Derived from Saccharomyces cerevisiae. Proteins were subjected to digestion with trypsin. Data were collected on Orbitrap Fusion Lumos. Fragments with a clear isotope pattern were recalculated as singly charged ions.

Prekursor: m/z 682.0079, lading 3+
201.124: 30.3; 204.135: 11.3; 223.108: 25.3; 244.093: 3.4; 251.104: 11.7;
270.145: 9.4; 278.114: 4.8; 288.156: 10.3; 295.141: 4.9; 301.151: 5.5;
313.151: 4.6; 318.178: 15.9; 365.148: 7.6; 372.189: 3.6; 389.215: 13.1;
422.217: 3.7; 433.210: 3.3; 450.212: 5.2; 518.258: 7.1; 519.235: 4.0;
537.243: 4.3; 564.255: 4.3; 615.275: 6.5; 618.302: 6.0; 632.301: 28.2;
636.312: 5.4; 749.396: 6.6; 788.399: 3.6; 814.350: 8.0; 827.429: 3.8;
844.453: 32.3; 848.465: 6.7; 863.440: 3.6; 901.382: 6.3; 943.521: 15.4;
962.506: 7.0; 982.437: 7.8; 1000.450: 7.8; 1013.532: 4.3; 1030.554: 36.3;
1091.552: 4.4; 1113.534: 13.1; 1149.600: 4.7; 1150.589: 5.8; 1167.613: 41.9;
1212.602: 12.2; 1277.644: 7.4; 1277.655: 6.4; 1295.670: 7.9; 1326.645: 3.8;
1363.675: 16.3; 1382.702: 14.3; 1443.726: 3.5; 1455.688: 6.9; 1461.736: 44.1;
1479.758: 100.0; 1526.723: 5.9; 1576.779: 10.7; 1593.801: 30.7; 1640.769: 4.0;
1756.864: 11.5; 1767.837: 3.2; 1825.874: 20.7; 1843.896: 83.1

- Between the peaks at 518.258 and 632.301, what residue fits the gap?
  The two peaks differ by 114.043; this matches asparagine (N), residue mass 114.043.

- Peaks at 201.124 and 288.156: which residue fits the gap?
  Here the gap is 87.032, a match for serine (S) with its residue mass of 87.032.

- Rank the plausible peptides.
  SISYNPSQHSVLVNEANGK
Estimated confidence: 99%

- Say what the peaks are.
  204.135 y2 +GK; 318.178 y3 +N; 389.215 y4 +A; 518.258 y5 +E; 632.301 y6 +N; 844.453 y8 +LV; 943.521 y9 +V; 1030.554 y10 +S; 1167.613 y11 +H; 1295.670 y12 +Q; 1382.702 y13 +S; 1479.758 y14 +P; 1593.801 y15 +N; 1756.864 y16 +Y; 1843.896 y17 +S; 201.124 b2 +SI; 288.156 b3 +S; 301.151 y3-NH3; 372.189 y4-NH3; 615.275 y6-NH3; 827.429 y8-NH3; 1013.532 y10-NH3; 1149.600 y11-H2O; 1150.589 y11-NH3; 1277.655 y12-H2O; 1461.736 y14-H2O; 1576.779 y15-NH3; 788.399 y15-H2O^2; 1825.874 y17-H2O; 270.145 b3-H2O; 433.210 b4-H2O; 223.108 internal SY-CO; 244.093 internal NE; 251.104 internal SY; 278.114 internal YN; 295.141 internal PSQ-H2O; 313.151 internal PSQ; 365.148 internal SYN; 450.212 internal PSQH; 537.243 internal PSQHS; 636.312 internal PSQHSV

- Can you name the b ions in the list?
  b2 and b3.